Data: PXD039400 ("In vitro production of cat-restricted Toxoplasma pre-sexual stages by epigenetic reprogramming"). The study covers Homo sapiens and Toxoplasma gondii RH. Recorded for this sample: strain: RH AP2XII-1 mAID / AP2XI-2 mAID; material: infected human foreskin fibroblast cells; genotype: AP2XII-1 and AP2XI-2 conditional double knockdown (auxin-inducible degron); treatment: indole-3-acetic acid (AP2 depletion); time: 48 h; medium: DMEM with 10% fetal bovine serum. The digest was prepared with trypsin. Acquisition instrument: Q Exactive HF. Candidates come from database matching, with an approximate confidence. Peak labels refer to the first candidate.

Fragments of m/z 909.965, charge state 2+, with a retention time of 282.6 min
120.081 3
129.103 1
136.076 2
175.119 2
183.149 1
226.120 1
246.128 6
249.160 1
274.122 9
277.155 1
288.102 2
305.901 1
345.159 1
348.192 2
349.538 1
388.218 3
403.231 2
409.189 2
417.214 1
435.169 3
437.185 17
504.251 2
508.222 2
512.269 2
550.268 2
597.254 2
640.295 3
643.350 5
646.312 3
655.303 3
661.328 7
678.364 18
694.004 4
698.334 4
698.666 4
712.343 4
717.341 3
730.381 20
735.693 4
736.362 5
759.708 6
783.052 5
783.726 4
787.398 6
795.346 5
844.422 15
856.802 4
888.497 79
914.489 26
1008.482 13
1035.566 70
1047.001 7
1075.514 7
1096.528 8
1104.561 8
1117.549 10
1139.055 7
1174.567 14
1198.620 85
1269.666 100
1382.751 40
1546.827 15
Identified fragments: imm F = 120.081, imm Y = 136.076, y(1) = 175.119, a(2) = 246.128, int. LY-CO = 249.160, b(2) = 274.122, int. LY = 277.155, int. YIA = 348.192, a(3) = 409.189, b(3) = 437.185, b(4) = 550.268, y(6)-NH3 = 661.328, y(6) = 678.364, y(8) = 888.497, y(9) = 1035.566, y(10) = 1198.620, y(11) = 1269.666, y(12) = 1382.751
Best match: C[+57.0215]LYIAYFPIPATSFR (prob. 99%)
Modifications: carbamidomethylation on C1
Elemental formula: C88H127N19O21S
Bond coverage: 8 of 14
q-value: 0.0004
Source protein: Putative transmembrane protein (BN1205_002350, B9PR67)
Position in protein: 174-188
Taxon: Toxoplasma gondii
Observed mass: 1817.915 Da
Residues the ladder does not order: C1-L2, P8-I9, P10-F14